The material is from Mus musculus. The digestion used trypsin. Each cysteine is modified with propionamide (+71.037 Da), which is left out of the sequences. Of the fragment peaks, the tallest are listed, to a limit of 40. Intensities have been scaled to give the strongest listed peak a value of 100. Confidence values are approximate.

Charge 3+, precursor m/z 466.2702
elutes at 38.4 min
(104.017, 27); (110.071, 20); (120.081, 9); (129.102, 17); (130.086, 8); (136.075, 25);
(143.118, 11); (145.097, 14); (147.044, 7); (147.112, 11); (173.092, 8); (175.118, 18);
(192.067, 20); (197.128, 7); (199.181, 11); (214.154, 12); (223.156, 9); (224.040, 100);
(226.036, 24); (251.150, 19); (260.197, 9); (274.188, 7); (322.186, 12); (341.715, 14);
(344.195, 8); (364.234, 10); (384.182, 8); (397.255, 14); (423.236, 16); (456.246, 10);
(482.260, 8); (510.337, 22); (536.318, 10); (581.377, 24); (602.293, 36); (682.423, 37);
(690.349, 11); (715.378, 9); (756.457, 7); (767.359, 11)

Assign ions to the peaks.
110.071: immonium H
129.102: y1-18
130.086: y1-17
147.112: y1
260.197: y2
322.186: int(ALH)
341.715: y6^2
364.234: int(LHI)
397.255: y3
423.236: int(TALH)
510.337: y4
581.377: y5
602.293: b5
682.423: y6
715.378: b6

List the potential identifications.
#1 CKELGITALHIK | very strong

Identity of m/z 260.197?
Ion y2 is the peak at m/z 260.197: the last 2 residues (IK), charge 1+.